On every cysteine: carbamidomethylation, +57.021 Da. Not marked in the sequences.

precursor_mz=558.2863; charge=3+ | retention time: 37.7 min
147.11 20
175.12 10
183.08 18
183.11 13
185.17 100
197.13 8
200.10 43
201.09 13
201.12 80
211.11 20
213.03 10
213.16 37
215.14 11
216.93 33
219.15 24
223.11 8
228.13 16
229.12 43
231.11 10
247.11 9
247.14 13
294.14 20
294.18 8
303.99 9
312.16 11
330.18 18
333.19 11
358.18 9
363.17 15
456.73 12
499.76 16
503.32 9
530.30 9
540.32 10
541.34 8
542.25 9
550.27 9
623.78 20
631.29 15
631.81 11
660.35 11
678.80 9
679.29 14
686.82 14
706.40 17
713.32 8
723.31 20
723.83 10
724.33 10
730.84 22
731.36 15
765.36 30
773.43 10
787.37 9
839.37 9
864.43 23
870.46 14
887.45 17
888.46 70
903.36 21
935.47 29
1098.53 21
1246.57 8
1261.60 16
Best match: VLAQYYAVTNEHHK
Confidence in the match: high
Not ruled out: none found
Formula: C76H113N21O22; Precursor error: +0.1 ppm; Backbone bonds with an ion: 8 of 13; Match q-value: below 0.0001; Source protein: Cell growth-regulating nucleolar protein (LYAR, A0AAA9RX06); Organism: Bos taurus
Ion assignments:
y1: 147.11
a2: 185.17
b2: 213.16
int AQY: 363.17
y4: 550.27
y10++: 631.29
b12-NH3++: 686.82
y12++: 730.84
y6: 765.36
y7: 864.43
y8: 935.47
y9: 1098.53
y10: 1261.60

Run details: Sample source (organism): Bos taurus. The sample: material: testes parenchyma. Peptides were produced with trypsin as the protease. Spectra were acquired by HCD fragmentation; the instrument was Q Exactive.